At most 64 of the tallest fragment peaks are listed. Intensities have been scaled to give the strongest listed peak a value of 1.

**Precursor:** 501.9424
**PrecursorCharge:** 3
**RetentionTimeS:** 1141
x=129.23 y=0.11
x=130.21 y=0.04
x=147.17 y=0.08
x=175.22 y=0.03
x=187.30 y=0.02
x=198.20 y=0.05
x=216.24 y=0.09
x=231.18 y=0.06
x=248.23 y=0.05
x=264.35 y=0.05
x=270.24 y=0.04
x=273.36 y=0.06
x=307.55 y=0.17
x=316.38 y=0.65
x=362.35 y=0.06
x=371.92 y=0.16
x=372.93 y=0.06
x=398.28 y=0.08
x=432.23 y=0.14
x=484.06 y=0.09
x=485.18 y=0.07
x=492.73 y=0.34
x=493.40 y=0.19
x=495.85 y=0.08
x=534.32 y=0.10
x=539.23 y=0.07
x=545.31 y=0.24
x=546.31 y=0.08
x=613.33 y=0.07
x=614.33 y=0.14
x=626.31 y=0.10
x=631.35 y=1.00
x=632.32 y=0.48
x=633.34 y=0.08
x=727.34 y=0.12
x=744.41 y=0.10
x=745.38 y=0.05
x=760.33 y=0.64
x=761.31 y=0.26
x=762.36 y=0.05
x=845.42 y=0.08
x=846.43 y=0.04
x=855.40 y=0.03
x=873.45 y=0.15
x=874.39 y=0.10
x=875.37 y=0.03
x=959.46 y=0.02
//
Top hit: RSSTLSQLPGDKSK 0.99
Calculated monoisotopic mass: 1502.8053 Da
Share of listed intensity explained: 63%
Cleavages seen: 7 of 13
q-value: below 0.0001
Source protein: C-Jun-amino-terminal kinase-interacting protein 4 (Spag9, Q58A65)
Position in protein: 592-605
Taxon: Mus musculus
Observed mass: 1502.805 Da
Stretches of unproven order: R1-T4, S6-Q7, G10-D11, K12-S13
Labelled peaks:
147.17 → y1
362.35 → y3
534.32 → y5
631.35 → y6
316.38 → y6^2
744.41 → y7
959.46 → y9
432.23 → b4
545.31 → b5
273.36 → b5^2
760.33 → b7
873.45 → b8
613.33 → y6-H2O
371.92 → b7-H2O^2
129.23 → a1 or y1-H2O
614.33 → b6-H2O or y6-NH3
495.85 → precursor-H2O^3
546.31 → b5 M+1
745.38 → y7 M+1
761.31 → b7 M+1
874.39 → b8 M+1

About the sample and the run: This sample is of Mus musculus origin. Sample details: strain: Swiss; material: brain synaptic membrane fraction; time: postnatal day 15. Protein cleavage by trypsin. The peptide ions were fragmented by HCD; the mass spectrometer was Orbitrap Fusion. Fragment masses are of low resolution, good to about 0.5 m/z.